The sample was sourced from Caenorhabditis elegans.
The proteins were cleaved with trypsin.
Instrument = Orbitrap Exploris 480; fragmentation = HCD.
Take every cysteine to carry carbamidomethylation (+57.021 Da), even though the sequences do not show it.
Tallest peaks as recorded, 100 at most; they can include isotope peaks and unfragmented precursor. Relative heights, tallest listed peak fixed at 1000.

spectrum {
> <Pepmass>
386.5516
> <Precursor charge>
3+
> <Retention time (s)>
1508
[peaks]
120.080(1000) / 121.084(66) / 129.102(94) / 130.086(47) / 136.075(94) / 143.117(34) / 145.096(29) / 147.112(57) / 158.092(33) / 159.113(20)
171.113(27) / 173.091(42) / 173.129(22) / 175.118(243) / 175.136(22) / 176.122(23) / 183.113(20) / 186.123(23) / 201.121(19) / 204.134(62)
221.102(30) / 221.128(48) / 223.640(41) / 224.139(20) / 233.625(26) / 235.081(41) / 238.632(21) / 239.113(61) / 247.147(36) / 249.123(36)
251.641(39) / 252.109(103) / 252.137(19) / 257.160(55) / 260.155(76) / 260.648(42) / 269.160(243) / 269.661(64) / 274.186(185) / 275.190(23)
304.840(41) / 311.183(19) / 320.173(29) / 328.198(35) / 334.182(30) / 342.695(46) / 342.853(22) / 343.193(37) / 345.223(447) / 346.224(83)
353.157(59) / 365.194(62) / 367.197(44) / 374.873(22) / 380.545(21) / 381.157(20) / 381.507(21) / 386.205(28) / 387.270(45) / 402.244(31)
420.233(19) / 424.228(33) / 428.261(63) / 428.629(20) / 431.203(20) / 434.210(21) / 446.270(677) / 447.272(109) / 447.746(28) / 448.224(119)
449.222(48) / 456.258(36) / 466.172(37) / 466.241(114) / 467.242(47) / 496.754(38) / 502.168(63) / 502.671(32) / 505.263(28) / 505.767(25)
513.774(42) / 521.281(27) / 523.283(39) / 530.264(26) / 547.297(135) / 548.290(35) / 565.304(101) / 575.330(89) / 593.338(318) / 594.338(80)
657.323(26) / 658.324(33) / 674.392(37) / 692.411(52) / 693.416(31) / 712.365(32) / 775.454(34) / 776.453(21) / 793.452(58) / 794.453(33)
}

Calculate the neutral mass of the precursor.
Multiplying (m/z − 1.00728) by 3 gives a neutral mass of 1156.633 Da.

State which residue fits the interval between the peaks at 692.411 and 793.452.
Gap of 101.041 observed, consistent with residue mass 101.048 for threonine (T).

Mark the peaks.
175.118 is y1, 274.186 is y2, 345.223 is y3, 446.270 is y4, 223.640 is y4++, 593.338 is y5, 692.411 is y6, 793.452 is y7, 365.194 is b3, 466.241 is b4, 233.625 is b4++, 565.304 is b5, 712.365 is b6, 158.092 is y1-NH3, 257.160 is y2-NH3, 328.198 is y3-NH3, 428.261 is y4-H2O, 575.330 is y5-H2O, 674.392 is y6-H2O, 775.454 is y7-H2O, 513.774 is y9-H2O++, 448.224 is b4-H2O, 547.297 is b5-H2O, 548.290 is b5-NH3, 380.545 is prec-H2O+++, 143.117 is internal AV-CO, 145.096 is internal TA-CO, 171.113 is internal AV, 173.091 is internal TA, 173.129 is internal TV-CO, 183.113 is internal TV-H2O, 201.121 is internal TV, 221.102 is internal HT-H2O, 221.128 is internal FT-CO, 239.113 is internal HT, 249.123 is internal FT, 252.109 is internal NH, 353.157 is internal NHT, 120.080 is F immonium, 121.084 is F immonium isotope, 176.122 is y1 isotope, 224.139 is y4++ isotope, 275.190 is y2 isotope, 346.224 is y3 isotope, 447.272 is y4 isotope, 467.242 is b4 isotope, 594.338 is y5 isotope, 693.416 is y6 isotope, 776.453 is y7-H2O isotope, 794.453 is y7 isotope

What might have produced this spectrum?
LNHTVFTAVR
Confidence: 0.99

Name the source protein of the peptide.
Caveolin-1 (cav-1, Q94051), residues 137 to 146.